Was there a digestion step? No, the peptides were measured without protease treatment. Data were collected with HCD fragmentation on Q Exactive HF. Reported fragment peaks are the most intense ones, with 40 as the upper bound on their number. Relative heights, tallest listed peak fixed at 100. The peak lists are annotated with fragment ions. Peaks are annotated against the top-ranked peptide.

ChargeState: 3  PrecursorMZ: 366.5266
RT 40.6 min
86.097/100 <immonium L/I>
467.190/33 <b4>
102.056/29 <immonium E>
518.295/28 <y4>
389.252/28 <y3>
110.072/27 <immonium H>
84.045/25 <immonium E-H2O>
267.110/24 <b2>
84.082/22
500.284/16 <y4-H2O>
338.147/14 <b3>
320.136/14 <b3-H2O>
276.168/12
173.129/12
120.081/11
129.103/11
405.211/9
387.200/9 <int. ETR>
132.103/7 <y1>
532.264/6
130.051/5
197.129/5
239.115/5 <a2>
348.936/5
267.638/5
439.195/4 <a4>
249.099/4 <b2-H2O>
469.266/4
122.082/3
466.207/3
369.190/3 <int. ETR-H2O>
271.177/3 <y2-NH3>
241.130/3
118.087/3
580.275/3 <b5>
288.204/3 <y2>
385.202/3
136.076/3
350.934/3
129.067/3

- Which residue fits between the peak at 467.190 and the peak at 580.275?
  Observed 113.085, residue mass 113.084, matched to leucine or isoleucine (L/I).

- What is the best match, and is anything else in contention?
  HEAEIETRI
How sure: 0.99

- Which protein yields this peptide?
  Helicase SRCAP (SRCAP, Q6ZRS2), residues 102 to 110.

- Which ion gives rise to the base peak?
  What appears at m/z 86.097 is immonium L/I, namely the immonium ion of leucine or isoleucine.